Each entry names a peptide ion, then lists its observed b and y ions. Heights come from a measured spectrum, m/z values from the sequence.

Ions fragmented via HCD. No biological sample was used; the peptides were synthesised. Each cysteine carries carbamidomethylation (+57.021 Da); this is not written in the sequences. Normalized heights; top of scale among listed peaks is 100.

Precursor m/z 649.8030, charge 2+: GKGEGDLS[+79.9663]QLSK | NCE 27
147.113 : 52% <y1>, 186.124 : 100% <b2>, 234.145 : 55% <y2>, 243.145 : 6% <b3>, 347.229 : 14% <y3>, 372.188 : 34% <b4>, 429.209 : 8% <b5>, 475.287 : 14% <y4>
544.236 : 25% <b6>, 621.292 : 16% <y11 2+>, 642.286 : 12% <y5>, 755.370 : 8% <y6>, 927.418 : 30% <y8>, 1056.461 : 15% <y9>, 1065.461 : 9% <b10>, 1113.482 : 61% <y10>

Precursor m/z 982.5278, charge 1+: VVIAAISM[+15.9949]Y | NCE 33
199.144 : 28% <b2>, 312.228 : 41% <b3>, 329.117 : 27% <y2>, 383.265 : 62% <b4>, 416.149 : 40% <y3>, 454.302 : 100% <b5>, 529.233 : 10% <y4>, 567.386 : 10% <b6>
600.270 : 5% <y5>, 654.419 : 7% <b7>

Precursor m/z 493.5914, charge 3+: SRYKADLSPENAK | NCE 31
147.113 : 29% <y1>, 218.150 : 7% <y2>, 244.140 : 5% <b2>, 268.153 : 3% <b4 2+>, 279.648 : 27% <y5 2+>, 303.672 : 13% <b5 2+>, 323.164 : 7% <y6 2+>, 332.193 : 12% <y3>
361.185 : 48% <b6 2+>, 407.204 : 5% <b3>, 417.727 : 17% <b7 2+>, 437.219 : 2% <y8 2+>, 461.235 : 24% <y4>, 509.769 : 4% <b9 2+>, 535.299 : 17% <b4>, 558.288 : 100% <y5>
574.291 : 12% <b10 2+>, 606.336 : 11% <b5>, 631.312 : 10% <b11 2+>, 645.320 : 57% <y6>, 666.831 : 8% <b12 2+>, 721.363 : 24% <b6>, 758.404 : 17% <y7>, 834.447 : 4% <b7>
873.431 : 7% <y8>, 921.479 : 9% <b8>, 944.468 : 2% <y9>

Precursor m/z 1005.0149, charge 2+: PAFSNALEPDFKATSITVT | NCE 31
120.066 : 4% <y1>, 169.097 : 42% <b2>, 219.134 : 9% <y2>, 316.166 : 33% <b3>, 320.182 : 5% <y3>, 403.198 : 20% <b4>, 517.241 : 18% <b5>, 588.278 : 49% <b6>
694.846 : 6% <b13 2+>, 701.362 : 38% <b7>, 745.370 : 6% <b14 2+>, 788.886 : 3% <b15 2+>, 820.477 : 9% <y8>, 830.404 : 100% <b8>, 927.457 : 4% <b9>, 945.486 : 5% <b18 2+>
967.546 : 10% <y9>, 1179.626 : 45% <y11>, 1189.552 : 13% <b11>, 1308.668 : 13% <y12>, 1388.684 : 6% <b13>, 1421.752 : 12% <y13>, 1489.732 : 6% <b14>, 1576.764 : 4% <b15>

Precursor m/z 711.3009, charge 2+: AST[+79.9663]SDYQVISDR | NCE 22
159.076 : 8% <b2>, 175.119 : 7% <y1>, 290.146 : 10% <y2>, 340.090 : 16% <b3>, 377.178 : 100% <y3>, 427.122 : 7% <b4>, 440.730 : 1% <y7 2+>, 490.262 : 71% <y4>
498.243 : 1% <y8 2+>, 542.149 : 27% <b5>, 589.330 : 45% <y5>, 632.266 : 3% <y10 2+>, 675.782 : 8% <y11 2+>, 705.213 : 5% <b6>, 717.389 : 36% <y6>, 833.271 : 12% <b7>
880.452 : 40% <y7>, 932.340 : 18% <b8>, 995.479 : 29% <y8>, 1045.424 : 22% <b9>, 1082.511 : 26% <y9>, 1132.456 : 2% <b10>, 1247.483 : 3% <b11>, 1263.525 : 3% <y10>

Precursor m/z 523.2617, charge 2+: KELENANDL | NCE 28
132.102 : 44% <y1>, 247.129 : 53% <y2>, 258.145 : 9% <b2>, 307.661 : 3% <b5 2+>, 343.179 : 6% <b6 2+>, 361.172 : 9% <y3>, 371.229 : 34% <b3>, 400.201 : 3% <b7 2+>
432.209 : 4% <y4>, 457.714 : 26% <b8 2+>, 500.271 : 35% <b4>, 546.252 : 4% <y5>, 614.314 : 30% <b5>, 675.294 : 2% <y6>, 685.352 : 40% <b6>, 799.394 : 36% <b7>
914.421 : 100% <b8>

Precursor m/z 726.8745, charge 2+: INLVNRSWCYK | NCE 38
147.113 : 30% <y1>, 228.134 : 100% <b2>, 310.176 : 30% <y2>, 341.218 : 20% <b3>, 440.287 : 1% <b4>, 470.207 : 19% <y3>, 556.769 : 1% <y8 2+>, 613.311 : 8% <y9 2+>
656.286 : 4% <y4>, 670.332 : 12% <y10 2+>, 710.431 : 8% <b6>, 743.318 : 6% <y5>, 797.463 : 8% <b7>, 899.419 : 4% <y6>, 983.542 : 9% <b8>, 1013.462 : 28% <y7>
1112.531 : 34% <y8>, 1143.573 : 11% <b9>, 1225.615 : 22% <y9>, 1339.658 : 16% <y10>

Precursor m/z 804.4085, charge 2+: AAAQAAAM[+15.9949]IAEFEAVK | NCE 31
143.081 : 78% <b2>, 147.113 : 36% <y1>, 214.119 : 77% <b3>, 246.181 : 22% <y2>, 317.218 : 36% <y3>, 342.177 : 97% <b4>, 413.214 : 90% <b5>, 446.261 : 31% <y4>
484.251 : 45% <b6>, 527.268 : 6% <y9 2+>, 555.289 : 21% <b7>, 562.786 : 2% <y10 2+>, 593.329 : 50% <y5>, 598.305 : 3% <y11 2+>, 633.824 : 4% <y12 2+>, 697.853 : 8% <y13 2+>
702.324 : 18% <b8>, 722.372 : 40% <y6>, 733.371 : 3% <y14 2+>, 793.409 : 100% <y7>, 815.408 : 17% <b9>, 886.445 : 9% <b10>, 906.493 : 66% <y8>, 1015.488 : 4% <b11>
1053.529 : 57% <y9>, 1124.566 : 96% <y10>, 1195.603 : 100% <y11>, 1266.640 : 87% <y12>, 1291.599 : 3% <b13>, 1394.698 : 5% <y13>, 1465.736 : 4% <y14>

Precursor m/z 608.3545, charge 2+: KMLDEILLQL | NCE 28
132.102 : 9% <y1>, 260.160 : 23% <y2>, 365.694 : 2% <b6 2+>, 373.245 : 6% <y3>, 422.236 : 10% <b7 2+>, 478.778 : 4% <b8 2+>, 486.329 : 2% <y4>, 488.254 : 4% <b4>
617.296 : 8% <b5>, 730.380 : 46% <b6>, 843.464 : 100% <b7>, 956.566 : 59% <y8>, 1084.607 : 13% <b9>